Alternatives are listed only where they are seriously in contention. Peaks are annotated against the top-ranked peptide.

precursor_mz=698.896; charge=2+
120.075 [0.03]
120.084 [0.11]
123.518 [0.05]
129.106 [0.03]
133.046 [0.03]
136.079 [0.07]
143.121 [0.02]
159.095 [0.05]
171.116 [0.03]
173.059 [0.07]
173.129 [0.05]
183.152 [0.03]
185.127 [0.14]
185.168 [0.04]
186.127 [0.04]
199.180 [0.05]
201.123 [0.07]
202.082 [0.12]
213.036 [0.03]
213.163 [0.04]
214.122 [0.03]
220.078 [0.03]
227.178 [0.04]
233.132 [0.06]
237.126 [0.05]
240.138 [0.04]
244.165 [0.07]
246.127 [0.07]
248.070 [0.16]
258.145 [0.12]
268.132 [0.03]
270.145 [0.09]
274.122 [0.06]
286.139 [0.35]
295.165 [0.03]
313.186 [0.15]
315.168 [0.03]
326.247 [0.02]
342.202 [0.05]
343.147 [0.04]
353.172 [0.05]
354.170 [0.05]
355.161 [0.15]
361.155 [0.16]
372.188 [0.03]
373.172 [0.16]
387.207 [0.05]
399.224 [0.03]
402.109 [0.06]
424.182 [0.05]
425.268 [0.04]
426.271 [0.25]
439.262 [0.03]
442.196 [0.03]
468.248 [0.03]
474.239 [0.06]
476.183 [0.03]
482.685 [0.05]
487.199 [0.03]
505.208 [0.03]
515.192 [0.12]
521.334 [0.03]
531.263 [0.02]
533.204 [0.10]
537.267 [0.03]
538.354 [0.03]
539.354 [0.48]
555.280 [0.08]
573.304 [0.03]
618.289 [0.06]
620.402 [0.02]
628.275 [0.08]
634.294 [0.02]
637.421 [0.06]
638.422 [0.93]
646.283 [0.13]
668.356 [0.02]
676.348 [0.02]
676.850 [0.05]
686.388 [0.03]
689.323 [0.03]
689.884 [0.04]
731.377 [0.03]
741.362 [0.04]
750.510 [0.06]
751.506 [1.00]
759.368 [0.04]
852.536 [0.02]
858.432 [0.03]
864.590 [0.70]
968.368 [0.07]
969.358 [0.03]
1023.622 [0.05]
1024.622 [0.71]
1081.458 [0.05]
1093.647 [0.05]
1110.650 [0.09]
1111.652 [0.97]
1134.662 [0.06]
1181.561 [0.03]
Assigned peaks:
C(cam) immonium	133.046
GL-CO internal	143.121
GL internal	171.116
LS-CO internal	173.129
y(1)	185.127
IV-CO internal	185.168
y(1) isotope	186.127
LI-CO internal	199.180
LS internal	201.123
IV internal	213.163
SC[Carbamidomethyl]-CO internal	220.078
LI internal	227.178
C[Carbamidomethyl]L-CO internal	246.127
SC[Carbamidomethyl] internal	248.070
a(3)	258.145
b(3)-H2O	268.132
C[Carbamidomethyl]L internal	274.122
b(3)	286.139
y(2)	313.186
LIV internal	326.247
LSC[Carbamidomethyl]-H2O internal	343.147
b(4)-H2O	355.161
LSC[Carbamidomethyl] internal	361.155
b(4)	373.172
C[Carbamidomethyl]LI internal	387.207
y(3)	426.271
LSC[Carbamidomethyl]L internal	474.239
a(5)	505.208
b(5)-H2O	515.192
b(5)	533.204
y(4)	539.354
a(6)	618.289
b(6)-H2O	628.275
y(5)	638.422
b(6)	646.283
a(7)	731.377
b(7)-H2O	741.362
y(6)	751.506
b(7)	759.368
b(8)	858.432
y(7)	864.590
y(8)	1024.622
y(9)-H2O	1093.647
y(9)	1111.652
Top hit: DGLSC[Carbamidomethyl]LIVLLQR[Label:13C(6)15N(4)]
Confidence: secure, 99%
Lower-ranked matches: none
Mods: carbamidomethylation on C5 and a heavy SILAC label on R12; Calculated mass: 1395.7783 Da; Bond coverage: 9 of 11; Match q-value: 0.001; Protein match: HEAT repeat-containing protein 1 (HEATR1, Q9H583); Measured neutral mass: 1395.777 Da

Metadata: Sample source (organism): Homo sapiens. The study asks how the E3 ligase adaptor ASB11 controls purinosome formation through ubiquitination of the purine synthesis enzyme PAICS. Cells overexpressing ASB11 (heavy SILAC) or an empty vector (light SILAC) were treated with MG132 and mixed, and ubiquitinated peptides were enriched to map ASB11 substrates. Experimental condition: material: kidney cells; treatment: proteasome inhibitor MG132; dose: 1 mM; time: 16 hours; medium: SILAC DMEM with 10% dialyzed fetal bovine serum; extract: K-ε-GG ubiquitin remnant peptide enrichment; method: SILAC (heavy Arg10/Lys6 vs light), Orbitrap Elite; silac mix: ASB11 overexpression (heavy) vs empty vector (light). The protease here was trypsin. Ions fragmented via HCD.